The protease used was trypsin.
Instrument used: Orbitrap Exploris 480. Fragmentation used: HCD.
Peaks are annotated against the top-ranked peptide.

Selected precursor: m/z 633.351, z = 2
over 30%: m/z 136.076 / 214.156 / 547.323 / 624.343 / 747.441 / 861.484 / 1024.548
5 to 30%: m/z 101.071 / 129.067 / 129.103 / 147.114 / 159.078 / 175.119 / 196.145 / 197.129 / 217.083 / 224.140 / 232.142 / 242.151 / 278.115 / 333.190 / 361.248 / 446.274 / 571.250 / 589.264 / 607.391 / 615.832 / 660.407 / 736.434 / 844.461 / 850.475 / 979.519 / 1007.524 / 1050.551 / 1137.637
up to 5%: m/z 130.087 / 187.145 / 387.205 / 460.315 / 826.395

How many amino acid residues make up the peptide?
11 amino acid residues.

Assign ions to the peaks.
y1 +R 175.119, y2 +G 232.142, y3 +T 333.190, y4 +L 446.274, y5 +T 547.323, y6 +L 660.407, y7 +S 747.441, y8 +N 861.484, y9 +Y 1024.548, y10 +I 1137.637, b2 +QI 242.151, y8-NH3 844.461, y9-NH3 1007.524, b2-H2O 224.140, b3-H2O 387.205, b5-NH3 589.264, a1 101.071, a2 214.156, prec-H2O++ 624.343, internal TG 159.078, internal YN 278.115, immonium Y 136.076

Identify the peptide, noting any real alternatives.
QIYNSLTLTGR 0.99